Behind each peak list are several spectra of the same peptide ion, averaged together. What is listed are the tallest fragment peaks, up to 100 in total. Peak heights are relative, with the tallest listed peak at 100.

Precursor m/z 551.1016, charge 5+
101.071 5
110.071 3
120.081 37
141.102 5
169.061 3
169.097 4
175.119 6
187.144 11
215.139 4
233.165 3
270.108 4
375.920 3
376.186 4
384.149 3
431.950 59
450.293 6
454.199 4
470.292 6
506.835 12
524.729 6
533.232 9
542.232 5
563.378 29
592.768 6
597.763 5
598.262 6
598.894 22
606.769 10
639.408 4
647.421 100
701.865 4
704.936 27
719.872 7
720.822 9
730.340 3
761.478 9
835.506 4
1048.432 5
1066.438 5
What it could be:
#1 QGTDTGHLN[Deamidated]GTFLDPALIKRVEIVR	strong
Modified residues: deamidation on N9
Formula: C121H199N35O38
Calculated mass: 2750.4715 Da
Backbone bonds with an ion: 8 of 24
Residues the ladder does not order: Q1-F12, K19-V24
Fragment assignments: 175.119 [y1 +R]; 450.293 [y7(2+)]; 506.835 [y8(2+) +I]; 563.378 [y9(2+) +L]; 375.920 [y9(3+)]; 598.894 [y10(2+) +A]; 647.421 [y11(2+) +P]; 431.950 [y11(3+)]; 704.936 [y12(2+) +D]; 470.292 [y12(3+)]; 761.478 [y13(2+) +L]; 169.061 [b2-NH3]; 270.108 [b3-NH3]; 384.149 [b4-H2O]; 454.199 [b9-H2O(2+)]; 1066.438 [b11-NH3]; 533.232 [b11-H2O(2+)]; 606.769 [b12-H2O(2+)]; 720.822 [b14-H2O(2+)]; 101.071 [a1]; 141.102 [internal PA-CO]; 169.097 [internal PA]; 376.186 [internal FLD]; 110.071 [immonium H]; 120.081 [immonium F]

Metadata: The sample under study is from Escherichia coli. Fragmented using HCD.